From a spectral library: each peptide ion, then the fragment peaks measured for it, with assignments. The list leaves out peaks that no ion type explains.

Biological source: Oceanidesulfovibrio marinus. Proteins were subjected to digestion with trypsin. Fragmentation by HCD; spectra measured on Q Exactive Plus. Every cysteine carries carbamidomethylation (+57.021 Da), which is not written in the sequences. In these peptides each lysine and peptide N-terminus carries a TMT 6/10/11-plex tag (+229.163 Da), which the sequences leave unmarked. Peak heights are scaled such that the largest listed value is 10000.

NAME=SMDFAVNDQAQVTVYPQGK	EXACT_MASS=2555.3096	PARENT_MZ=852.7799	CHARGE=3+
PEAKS
101.071, 827 [imm Q]
136.076, 538 [imm Y]
183.113, 398 [internal VT-H2O]
200.103, 925 [internal QA]
201.123, 544 [internal VT]
214.118, 316 [internal VN]
226.118, 410 [internal PQ]
228.134, 349 [internal QV]
230.077, 754 [internal ND]
230.170, 1262 [tag ion]
244.092, 619 [internal DQ]
261.123, 257 [internal YP]
311.171, 1141 [internal QVT-H2O]
315.129, 347 [internal DQA]
321.194, 299 [y4-NH3++]
328.161, 321 [internal QAQ]
329.145, 510 [internal VND]
329.182, 261 [internal QVT]
329.707, 3025 [y4++]
358.135, 1548 [internal NDQ]
376.275, 2078 [y1]
411.239, 1123 [y5++]
429.172, 587 [internal NDQA]
433.296, 2158 [y2]
457.203, 279 [internal VNDQ]
561.354, 1013 [y3]
563.269, 961 [b3]
658.407, 10000 [y4]
710.336, 1168 [b4]
781.374, 3401 [b5]
821.471, 5352 [y5]
880.442, 4016 [b6]
920.539, 977 [y6]
994.485, 1042 [b7]
1021.587, 2089 [y7]
1109.511, 1111 [b8]
1120.656, 585 [y8]
1237.570, 1086 [b9]
1308.608, 1401 [b10]
1436.664, 356 [b11]
Assignment confidence: near certain, 99%